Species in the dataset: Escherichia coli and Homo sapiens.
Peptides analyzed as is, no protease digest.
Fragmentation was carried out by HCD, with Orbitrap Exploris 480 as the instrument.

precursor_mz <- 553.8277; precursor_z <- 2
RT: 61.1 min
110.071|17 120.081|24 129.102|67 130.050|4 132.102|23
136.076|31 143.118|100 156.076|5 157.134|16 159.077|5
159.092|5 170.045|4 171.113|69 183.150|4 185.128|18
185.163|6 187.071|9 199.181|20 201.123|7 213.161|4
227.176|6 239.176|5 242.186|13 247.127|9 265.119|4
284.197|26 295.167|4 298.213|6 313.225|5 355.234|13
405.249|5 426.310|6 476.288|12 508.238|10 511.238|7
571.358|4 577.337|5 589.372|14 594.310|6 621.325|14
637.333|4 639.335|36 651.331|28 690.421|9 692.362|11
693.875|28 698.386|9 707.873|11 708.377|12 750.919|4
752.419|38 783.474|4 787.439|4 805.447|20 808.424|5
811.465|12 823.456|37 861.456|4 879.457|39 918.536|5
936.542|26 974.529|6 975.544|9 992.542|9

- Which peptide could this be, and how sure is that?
  AVLAIKYTDI
Assignment confidence: 99%

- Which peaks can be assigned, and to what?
  132.102 [y1], 247.127 [y2], 511.238 [y4], 639.335 [y5], 752.419 [y6], 823.456 [y7], 936.542 [y8], 171.113 [b2], 284.197 [b3], 355.234 [b4], 975.544 [b9], 621.325 [y5-H2O], 805.447 [y7-H2O], 918.536 [y8-H2O], 143.118 [a2], 157.134 [internal LA-CO], 185.128 [internal LA], 185.163 [internal VL-CO], 213.161 [internal VL], 242.186 [internal IK], 265.119 [internal YT], 298.213 [internal LAI], 313.225 [internal AIK], 405.249 [internal IKY], 426.310 [internal LAIK], 476.288 [internal AIKY], 508.238 [internal KYTD], 136.076 [imm. Y]

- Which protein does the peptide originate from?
  T-complex protein 1 subunit alpha (TCP1, P17987, Homo sapiens), residues 175 to 184.

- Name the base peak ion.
  mz=143.118; ion=a2; description=the first 2 residues (AV), charge 1+, minus CO

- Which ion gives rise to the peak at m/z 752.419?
  The peak at m/z 752.419 belongs to y6, i.e. the last 6 residues (IKYTDI), charge 1+.